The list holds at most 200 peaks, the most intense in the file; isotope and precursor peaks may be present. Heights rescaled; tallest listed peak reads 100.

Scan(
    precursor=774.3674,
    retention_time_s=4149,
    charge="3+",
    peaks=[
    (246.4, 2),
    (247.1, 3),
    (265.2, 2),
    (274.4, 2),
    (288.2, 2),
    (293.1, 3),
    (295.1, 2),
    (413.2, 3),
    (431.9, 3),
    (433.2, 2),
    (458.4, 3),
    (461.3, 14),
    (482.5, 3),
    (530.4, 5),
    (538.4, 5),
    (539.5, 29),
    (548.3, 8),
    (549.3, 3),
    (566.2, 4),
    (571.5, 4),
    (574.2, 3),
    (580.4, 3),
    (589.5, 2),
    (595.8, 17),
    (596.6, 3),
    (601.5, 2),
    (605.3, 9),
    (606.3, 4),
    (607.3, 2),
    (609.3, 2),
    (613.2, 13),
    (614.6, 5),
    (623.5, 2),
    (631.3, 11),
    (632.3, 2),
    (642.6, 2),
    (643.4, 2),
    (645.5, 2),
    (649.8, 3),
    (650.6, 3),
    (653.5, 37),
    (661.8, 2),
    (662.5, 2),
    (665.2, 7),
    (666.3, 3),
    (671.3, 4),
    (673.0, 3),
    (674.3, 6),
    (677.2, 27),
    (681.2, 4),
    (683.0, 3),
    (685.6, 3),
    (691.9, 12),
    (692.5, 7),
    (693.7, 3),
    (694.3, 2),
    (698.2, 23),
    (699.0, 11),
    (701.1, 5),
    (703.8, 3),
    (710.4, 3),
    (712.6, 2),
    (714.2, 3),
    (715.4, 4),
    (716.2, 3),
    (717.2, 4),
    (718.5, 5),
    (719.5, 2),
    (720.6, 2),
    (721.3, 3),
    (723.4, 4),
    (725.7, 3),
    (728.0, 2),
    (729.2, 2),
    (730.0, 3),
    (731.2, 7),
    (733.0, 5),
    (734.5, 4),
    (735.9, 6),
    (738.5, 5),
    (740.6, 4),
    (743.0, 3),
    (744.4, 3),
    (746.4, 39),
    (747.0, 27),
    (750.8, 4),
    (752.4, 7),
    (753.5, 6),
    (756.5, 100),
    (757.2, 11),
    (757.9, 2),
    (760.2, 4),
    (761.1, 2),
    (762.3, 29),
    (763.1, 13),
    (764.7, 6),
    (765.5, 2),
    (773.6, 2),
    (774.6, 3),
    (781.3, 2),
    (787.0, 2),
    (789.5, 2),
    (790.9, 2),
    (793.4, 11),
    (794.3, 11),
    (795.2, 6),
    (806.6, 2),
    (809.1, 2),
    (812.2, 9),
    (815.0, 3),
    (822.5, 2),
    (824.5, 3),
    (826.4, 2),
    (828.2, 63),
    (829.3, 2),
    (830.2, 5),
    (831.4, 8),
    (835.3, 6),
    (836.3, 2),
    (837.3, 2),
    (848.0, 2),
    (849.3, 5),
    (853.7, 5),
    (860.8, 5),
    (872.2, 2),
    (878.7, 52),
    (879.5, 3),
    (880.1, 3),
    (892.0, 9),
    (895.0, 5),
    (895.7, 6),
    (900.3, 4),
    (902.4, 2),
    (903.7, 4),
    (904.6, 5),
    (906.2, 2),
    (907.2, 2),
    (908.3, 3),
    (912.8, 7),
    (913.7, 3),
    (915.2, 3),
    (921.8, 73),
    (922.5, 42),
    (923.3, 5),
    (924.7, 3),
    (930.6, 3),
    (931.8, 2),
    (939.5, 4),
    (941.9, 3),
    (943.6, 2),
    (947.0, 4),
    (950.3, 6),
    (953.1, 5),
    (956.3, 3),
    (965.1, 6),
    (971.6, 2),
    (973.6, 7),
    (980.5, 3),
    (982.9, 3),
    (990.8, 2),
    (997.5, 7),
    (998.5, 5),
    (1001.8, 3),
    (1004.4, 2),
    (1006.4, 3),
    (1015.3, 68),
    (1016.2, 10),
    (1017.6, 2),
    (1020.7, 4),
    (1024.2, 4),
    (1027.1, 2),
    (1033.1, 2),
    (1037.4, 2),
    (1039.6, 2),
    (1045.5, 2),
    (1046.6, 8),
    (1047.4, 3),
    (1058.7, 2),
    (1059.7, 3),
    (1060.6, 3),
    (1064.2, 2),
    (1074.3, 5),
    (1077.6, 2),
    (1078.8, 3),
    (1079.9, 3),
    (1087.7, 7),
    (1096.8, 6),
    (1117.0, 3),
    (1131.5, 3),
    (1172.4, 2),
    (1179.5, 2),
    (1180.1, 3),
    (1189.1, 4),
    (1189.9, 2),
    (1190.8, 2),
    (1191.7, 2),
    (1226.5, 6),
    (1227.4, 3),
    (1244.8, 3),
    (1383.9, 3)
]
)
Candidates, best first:
1. EYWSTYWDIRPGTYLAGDK 0.99
Modified residues: none; Chemical formula: C109H149N25O32; Precursor mass error: +0.1 ppm; Intensity explained: 34%; Bond coverage: 6 of 18; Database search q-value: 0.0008; Stretches of unproven order: E1-Y2, W3-S4, T5-Y6, R10-K19
Peak annotations: b2 293.1; y9^2 or b3-H2O 461.3; y10^2 539.5; b4-H2O 548.3; b4-H2O+i 549.3; b4 566.2; y11^2 595.8; y12^2 653.5; y17^3 677.2; b10-H2O^2 691.9; y13^2 746.4; b6-H2O 812.2; y14^2 or b13^2 828.2; y15^2 878.7; y16^2 or y9 921.8; y17^2 1015.3; y10 1077.6; b8 1131.5

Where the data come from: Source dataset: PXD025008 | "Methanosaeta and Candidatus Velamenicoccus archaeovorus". Sample conditions: run type: fraction series; organism: Methanosaeta and Candidatus Velamenicoccus archaeovorus (enrichment culture); material: cells; medium: methanogenic medium with limonene as carbon source; fraction: gel slice 01. For digestion, trypsin was used. Acquired on LTQ Orbitrap Velos with CID. Fragment m/z values are accurate only to about 0.5.